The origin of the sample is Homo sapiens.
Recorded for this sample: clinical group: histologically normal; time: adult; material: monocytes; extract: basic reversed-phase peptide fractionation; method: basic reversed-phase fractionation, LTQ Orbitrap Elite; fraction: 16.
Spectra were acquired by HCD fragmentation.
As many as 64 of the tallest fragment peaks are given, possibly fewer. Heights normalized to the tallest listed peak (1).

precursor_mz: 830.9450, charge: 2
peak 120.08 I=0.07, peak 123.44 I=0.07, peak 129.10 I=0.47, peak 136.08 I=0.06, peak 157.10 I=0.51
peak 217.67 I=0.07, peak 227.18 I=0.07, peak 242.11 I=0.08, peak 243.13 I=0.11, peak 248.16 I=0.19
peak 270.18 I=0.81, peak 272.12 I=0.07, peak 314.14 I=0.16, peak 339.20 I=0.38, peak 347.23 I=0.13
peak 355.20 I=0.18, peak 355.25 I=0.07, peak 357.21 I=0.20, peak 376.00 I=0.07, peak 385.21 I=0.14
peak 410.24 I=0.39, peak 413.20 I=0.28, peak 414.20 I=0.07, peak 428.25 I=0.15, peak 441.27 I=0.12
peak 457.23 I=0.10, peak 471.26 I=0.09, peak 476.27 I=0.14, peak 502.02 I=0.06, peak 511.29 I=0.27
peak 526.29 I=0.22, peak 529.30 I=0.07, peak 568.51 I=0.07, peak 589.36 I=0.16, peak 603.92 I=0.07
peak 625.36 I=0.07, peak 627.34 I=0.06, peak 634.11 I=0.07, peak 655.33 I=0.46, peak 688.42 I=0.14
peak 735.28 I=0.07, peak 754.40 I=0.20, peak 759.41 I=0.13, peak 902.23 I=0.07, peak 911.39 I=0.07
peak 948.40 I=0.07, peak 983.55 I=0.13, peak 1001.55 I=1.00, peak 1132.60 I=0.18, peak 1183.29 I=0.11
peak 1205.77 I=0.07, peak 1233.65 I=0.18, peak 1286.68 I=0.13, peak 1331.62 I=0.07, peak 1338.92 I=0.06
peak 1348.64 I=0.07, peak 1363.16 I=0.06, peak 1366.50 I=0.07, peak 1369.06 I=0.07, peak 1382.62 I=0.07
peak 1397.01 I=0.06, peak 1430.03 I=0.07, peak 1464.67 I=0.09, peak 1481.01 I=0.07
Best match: [Carbamyl]-LLSATMPTDVLEVTK (confidence 99%)
Mods: carbamylation on the N-terminus; Error: +0.1 ppm; Matched intensity: 70%; Backbone bonds with an ion: 11 of 14; Source protein: Eukaryotic initiation factor 4A-II (EIF4A2, Q14240); Protein's organism: Homo sapiens; Order not shown by the fragments: P7-D9, T14-K15
What each peak is:
mz,ion
129.10,a1+
157.10,b1+
243.13,internal LE
248.16,y2+
270.18,b2+
314.14,internal PTD
339.20,b3-H2O+
347.23,y3+
357.21,b3+
410.24,b4-H2O+
413.20,internal PTDV
428.25,b4+
441.27,internal VLEV
457.23,internal DVLE
476.27,y4+
511.29,b5-H2O+
526.29,internal PTDVL
529.30,b5+
589.36,y5+
655.33,internal PTDVLE
688.42,y6+
983.55,y9-H2O+
1001.55,y9+
1132.60,y10+
1233.65,y11+
1286.68,y12-H2O+